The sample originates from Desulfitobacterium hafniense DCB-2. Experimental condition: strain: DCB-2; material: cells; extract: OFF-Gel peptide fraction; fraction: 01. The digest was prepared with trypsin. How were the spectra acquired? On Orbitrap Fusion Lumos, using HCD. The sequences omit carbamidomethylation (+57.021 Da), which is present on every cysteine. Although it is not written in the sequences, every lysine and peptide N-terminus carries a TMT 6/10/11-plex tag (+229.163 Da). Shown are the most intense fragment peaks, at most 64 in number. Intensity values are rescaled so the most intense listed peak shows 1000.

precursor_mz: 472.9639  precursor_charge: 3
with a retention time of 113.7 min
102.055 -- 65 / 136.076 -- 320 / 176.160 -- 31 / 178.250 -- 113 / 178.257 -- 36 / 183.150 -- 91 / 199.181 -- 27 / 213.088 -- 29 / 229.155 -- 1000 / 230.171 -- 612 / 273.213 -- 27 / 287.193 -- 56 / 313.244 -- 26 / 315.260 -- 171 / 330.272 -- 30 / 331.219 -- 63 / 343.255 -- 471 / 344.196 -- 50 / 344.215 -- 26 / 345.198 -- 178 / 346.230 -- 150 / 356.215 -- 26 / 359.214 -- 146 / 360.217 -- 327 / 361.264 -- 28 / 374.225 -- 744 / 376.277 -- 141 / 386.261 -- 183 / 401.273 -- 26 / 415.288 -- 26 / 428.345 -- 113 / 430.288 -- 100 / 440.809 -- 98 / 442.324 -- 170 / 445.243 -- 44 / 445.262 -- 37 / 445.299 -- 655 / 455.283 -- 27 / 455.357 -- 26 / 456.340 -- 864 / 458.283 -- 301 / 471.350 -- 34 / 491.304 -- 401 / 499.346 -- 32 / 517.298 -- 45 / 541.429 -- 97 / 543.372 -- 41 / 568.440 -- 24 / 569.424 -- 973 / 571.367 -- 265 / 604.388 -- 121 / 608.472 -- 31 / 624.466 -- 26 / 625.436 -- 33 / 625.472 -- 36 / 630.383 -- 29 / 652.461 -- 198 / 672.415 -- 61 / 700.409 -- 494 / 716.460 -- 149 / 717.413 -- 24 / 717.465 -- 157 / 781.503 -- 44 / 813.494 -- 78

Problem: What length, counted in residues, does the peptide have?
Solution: Residues: 8.

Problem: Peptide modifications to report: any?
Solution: No modifications to list.

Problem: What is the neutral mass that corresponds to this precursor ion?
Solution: Result 1415.870 Da; calc: (m/z − 1.00728) × 3.

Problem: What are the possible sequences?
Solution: DLLELIKD (confidence 99%)

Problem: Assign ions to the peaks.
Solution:
ion	m/z
imm. E	102.055
cleaved tag	230.171
b1	345.198
a2	430.288
b2	458.283
y2	491.304
a3	543.372
b3	571.367
y3	604.388
a4	672.415
b4	700.409
b5	813.494

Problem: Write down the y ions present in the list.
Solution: y2 and y3.

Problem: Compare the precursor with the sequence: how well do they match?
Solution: Theory gives m/z 472.9620; the error is then +4.0 ppm.

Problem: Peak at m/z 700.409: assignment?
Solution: The peak at m/z 700.409 comes from b4, that is, the first 4 residues (DLLE), charge 1+.

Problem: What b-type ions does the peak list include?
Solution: b1, b2, b3, b4 and b5.